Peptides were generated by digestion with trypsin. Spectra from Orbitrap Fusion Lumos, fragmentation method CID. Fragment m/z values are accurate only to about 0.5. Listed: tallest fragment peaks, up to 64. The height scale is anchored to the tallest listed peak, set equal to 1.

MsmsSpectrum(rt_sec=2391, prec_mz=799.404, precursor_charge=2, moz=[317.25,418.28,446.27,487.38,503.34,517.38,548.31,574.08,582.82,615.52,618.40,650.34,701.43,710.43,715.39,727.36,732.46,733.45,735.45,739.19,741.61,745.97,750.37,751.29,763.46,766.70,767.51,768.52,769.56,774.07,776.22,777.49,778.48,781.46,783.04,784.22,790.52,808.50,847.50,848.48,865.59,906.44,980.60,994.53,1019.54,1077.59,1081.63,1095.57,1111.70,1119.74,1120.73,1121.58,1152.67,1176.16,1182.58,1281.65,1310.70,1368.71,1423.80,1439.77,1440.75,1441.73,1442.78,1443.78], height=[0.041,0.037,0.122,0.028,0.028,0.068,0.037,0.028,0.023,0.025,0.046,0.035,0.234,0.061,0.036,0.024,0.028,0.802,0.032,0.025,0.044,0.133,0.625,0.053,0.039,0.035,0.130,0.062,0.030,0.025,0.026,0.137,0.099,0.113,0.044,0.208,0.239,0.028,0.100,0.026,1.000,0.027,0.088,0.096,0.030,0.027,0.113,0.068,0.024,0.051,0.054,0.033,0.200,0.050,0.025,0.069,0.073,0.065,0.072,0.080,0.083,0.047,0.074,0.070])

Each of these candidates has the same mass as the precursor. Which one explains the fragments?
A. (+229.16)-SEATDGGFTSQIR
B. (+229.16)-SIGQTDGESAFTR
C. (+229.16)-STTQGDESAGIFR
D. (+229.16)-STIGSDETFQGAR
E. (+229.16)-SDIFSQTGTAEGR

Option A.

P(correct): 99%
Assignments:
b1+	317.25
a2+	418.28
b2+	446.27
y4+	503.34
b3+	517.38
b4+	618.40
b5-H2O+	715.39
b5+	733.45
y7+	808.50
b7+	847.50
y8+	865.59
y9+	980.60
b8+	994.53
b9-H2O+	1077.59
y10+	1081.63
b9+	1095.57
y11+	1152.67
b10+	1182.58
y12+	1281.65
b11+	1310.70
b12+	1423.80